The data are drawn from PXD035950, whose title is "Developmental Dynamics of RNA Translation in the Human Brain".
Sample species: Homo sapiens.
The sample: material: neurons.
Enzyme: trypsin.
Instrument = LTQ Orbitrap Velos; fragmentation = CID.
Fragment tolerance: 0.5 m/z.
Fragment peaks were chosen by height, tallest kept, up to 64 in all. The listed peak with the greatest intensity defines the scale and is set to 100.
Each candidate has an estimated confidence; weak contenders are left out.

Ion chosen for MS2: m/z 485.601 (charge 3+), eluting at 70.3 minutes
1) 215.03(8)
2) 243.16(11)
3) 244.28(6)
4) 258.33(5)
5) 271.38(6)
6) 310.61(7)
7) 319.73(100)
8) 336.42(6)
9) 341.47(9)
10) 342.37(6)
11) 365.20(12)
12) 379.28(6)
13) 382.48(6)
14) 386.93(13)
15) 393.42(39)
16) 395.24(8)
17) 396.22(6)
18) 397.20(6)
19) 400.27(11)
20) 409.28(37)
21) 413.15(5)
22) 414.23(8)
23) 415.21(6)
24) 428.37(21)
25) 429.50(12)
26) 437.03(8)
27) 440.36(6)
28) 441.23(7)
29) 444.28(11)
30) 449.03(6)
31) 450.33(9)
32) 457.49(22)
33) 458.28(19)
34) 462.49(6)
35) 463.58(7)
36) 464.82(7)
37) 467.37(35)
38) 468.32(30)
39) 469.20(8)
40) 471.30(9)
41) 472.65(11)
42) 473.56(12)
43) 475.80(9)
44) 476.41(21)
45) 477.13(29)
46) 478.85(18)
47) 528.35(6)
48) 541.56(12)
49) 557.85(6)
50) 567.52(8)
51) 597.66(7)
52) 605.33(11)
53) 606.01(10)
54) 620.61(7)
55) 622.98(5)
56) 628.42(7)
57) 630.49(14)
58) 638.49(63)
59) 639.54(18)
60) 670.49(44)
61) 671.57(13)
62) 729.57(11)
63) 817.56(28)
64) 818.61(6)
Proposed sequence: KESVPEFPLSPPK [0.99]
Mods: none
Monoisotopic mass: 1453.7817 Da
Share of listed intensity explained: 44%
Backbone bonds with an ion: 6 of 12
Species: Homo sapiens
Observed mass: 1453.781 Da
Assigned peaks:
258.33,b2
319.73,y6^2
341.47,y3
393.42,y7^2
409.28,b7^2
428.37,y4
444.28,b4
541.56,y5 or b5
638.49,y6
639.54,y6 iso1
670.49,b6
671.57,b6 iso1
817.56,b7
818.61,b7 iso1